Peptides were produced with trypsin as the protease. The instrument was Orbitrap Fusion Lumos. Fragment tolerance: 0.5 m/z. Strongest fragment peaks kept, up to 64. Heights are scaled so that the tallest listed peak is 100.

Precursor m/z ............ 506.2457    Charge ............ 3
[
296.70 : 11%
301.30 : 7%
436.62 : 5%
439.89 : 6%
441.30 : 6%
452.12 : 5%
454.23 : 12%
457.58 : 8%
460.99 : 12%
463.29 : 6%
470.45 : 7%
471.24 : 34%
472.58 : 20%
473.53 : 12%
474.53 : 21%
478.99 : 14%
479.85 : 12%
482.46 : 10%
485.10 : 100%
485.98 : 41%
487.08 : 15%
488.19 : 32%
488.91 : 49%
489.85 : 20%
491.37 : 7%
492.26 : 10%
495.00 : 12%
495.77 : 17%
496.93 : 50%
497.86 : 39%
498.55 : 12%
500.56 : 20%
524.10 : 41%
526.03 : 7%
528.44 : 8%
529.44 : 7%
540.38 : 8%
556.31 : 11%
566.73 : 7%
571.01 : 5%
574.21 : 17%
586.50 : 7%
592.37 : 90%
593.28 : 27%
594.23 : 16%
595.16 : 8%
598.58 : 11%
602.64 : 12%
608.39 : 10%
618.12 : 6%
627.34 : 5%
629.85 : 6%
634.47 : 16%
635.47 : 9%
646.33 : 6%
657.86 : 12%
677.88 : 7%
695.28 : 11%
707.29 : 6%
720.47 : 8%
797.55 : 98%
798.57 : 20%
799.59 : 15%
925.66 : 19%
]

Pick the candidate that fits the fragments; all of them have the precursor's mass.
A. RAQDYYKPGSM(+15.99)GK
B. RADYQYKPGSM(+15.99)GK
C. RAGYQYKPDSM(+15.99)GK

A

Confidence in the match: very high, 98%
Identified fragments:
m/z 296.70: y6^2+
m/z 463.29: b7^2+
m/z 471.24: b4
m/z 500.56: parent-H2O^3+
m/z 524.10: y9^2+
m/z 540.38: b9^2+
m/z 592.37: y6
m/z 593.28: y6 isotope
m/z 634.47: b5
m/z 720.47: y7
m/z 797.55: b6
m/z 798.57: b6 isotope
m/z 925.66: b7